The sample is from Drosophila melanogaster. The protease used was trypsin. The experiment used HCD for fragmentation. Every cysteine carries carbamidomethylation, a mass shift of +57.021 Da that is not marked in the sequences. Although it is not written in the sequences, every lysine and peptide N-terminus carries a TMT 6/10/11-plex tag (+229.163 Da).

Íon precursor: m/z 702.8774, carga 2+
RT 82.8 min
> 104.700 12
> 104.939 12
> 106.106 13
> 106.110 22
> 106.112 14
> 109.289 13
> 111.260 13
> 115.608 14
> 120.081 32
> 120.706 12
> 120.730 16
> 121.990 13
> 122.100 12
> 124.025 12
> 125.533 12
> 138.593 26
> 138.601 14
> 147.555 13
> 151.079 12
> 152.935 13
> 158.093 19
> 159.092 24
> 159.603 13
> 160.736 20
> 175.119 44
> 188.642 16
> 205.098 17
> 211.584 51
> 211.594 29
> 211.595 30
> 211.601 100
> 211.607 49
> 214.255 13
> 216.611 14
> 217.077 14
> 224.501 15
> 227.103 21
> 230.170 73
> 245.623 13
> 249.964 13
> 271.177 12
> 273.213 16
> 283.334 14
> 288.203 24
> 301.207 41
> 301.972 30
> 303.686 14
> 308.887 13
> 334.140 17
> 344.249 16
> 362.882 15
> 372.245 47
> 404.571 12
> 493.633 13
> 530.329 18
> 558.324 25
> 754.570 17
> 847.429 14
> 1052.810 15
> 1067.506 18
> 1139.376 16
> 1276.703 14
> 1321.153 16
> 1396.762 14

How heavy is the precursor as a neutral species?
With 1.00728 as the proton mass, (m/z − 1.00728) × 2 = 1403.740 Da.

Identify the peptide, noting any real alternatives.
AAWPEFGELR
Probability: 0.98
Next best: none

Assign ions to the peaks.
120.08 is F immonium | 158.09 is y_1-NH3 | 159.09 is W immonium | 175.12 is y_1 | 230.17 is cleaved tag | 271.18 is y_2-NH3 | 273.21 is a_1 | 288.20 is y_2 | 301.21 is b_1 | 334.14 is int. EFG | 344.25 is a_2 | 372.25 is b_2 | 530.33 is a_3 | 558.32 is b_3 | 847.43 is y_7

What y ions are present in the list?
y1, y2 and y7.